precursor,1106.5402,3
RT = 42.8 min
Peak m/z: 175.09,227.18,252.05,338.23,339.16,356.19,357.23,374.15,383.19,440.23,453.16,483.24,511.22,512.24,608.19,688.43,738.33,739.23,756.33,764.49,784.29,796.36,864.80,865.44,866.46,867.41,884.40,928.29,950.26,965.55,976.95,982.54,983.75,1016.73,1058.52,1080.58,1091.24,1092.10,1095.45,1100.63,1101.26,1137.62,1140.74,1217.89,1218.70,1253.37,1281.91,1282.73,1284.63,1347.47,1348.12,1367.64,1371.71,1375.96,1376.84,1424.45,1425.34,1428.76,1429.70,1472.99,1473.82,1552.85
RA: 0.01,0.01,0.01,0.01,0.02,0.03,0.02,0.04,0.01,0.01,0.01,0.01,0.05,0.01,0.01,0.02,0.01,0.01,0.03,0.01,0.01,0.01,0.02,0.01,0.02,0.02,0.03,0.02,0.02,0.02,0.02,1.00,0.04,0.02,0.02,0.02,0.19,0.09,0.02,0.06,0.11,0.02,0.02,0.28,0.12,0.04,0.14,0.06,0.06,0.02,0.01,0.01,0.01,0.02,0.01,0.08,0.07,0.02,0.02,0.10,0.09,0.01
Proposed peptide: QSGTPPGMGAPGVPGAAGVGGAGGREPSTASGGGQLNR [0.90]
Mods: none
Formula: C135H221N47O49S
Monoisotopic mass: 3316.5967 Da
Mass error: +0.6 ppm
Matched intensity: 63%
Protein match: RAB11-binding protein RELCH (RELCH, Q9P260)
Location: 140-177
Protein's organism: Homo sapiens
Stretches of unproven order: Q1-T4, G7-M8, P11-G12, P14-R38
Ions assigned:
1091.24	y25++
1140.74	y26++
1217.89	y28++
1253.37	y29++
1281.91	y30++
1375.96	y32++
1424.45	y33++
1472.99	y34++
982.54	y34+++
374.15	b4+
756.33	b8+
884.40	b10+
1137.62	b13+
356.19	b4-H2O+
867.41	b10-NH3+
1100.63	prec-H2O+++

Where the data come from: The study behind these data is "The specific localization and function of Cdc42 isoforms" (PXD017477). The sample originates from Homo sapiens. Conditions of this sample: strain: HEK; material: cell lysate; extract: GFP-Trap immunoprecipitation, on-bead trypsin/LysC digest; time: 2 days after transfection. Proteins were cut into peptides with trypsin. Which instrument and fragmentation? Orbitrap Fusion and HCD. Fragment m/z values are accurate only to about 0.5.